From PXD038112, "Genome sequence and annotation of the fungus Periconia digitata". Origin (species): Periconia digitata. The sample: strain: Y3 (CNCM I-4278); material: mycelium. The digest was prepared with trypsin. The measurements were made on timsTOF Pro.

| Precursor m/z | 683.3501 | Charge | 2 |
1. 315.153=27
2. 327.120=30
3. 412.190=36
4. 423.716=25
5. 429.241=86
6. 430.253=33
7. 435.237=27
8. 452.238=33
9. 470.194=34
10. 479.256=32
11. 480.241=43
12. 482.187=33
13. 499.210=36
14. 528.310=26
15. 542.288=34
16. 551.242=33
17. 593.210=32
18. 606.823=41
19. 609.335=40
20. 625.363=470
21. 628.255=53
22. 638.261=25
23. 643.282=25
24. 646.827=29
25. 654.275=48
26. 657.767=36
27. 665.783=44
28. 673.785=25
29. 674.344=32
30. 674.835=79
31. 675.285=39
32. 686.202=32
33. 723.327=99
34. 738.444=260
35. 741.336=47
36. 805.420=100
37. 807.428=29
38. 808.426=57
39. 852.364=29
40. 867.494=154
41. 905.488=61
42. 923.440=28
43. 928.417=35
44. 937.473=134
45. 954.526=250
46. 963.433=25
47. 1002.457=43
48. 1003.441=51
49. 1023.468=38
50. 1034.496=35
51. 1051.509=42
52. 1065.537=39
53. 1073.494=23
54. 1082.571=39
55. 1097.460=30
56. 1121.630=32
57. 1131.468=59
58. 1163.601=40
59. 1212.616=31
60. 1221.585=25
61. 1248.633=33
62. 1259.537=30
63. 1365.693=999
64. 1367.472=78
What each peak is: {"412.190": "b4", "429.241": "y4", "479.256": "internal PVNPA", "482.187": "b5-NH3", "499.210": "b5", "528.310": "y5", "625.363": "y6", "628.255": "b6", "674.344": "parent-H2O²⁺", "674.835": "parent-NH3²⁺", "723.327": "b7-H2O", "738.444": "y7", "741.336": "b7", "867.494": "y8", "937.473": "b9", "954.526": "y9", "1034.496": "b10-NH3", "1051.509": "b10", "1065.537": "y10-NH3", "1082.571": "y10", "1365.693": "parent"}
Candidate: GPEQSELPVNPAK
Estimated probability: 0.99
Close rivals: none in contention
Elemental formula: C59H96N16O21
Theoretical neutral mass: 1364.6936 Da
Precursor mass error: -5.8 ppm
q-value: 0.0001
Specificity: one end was not made by the enzyme
Order not fixed by the main ion series: G1-E3, P11-K13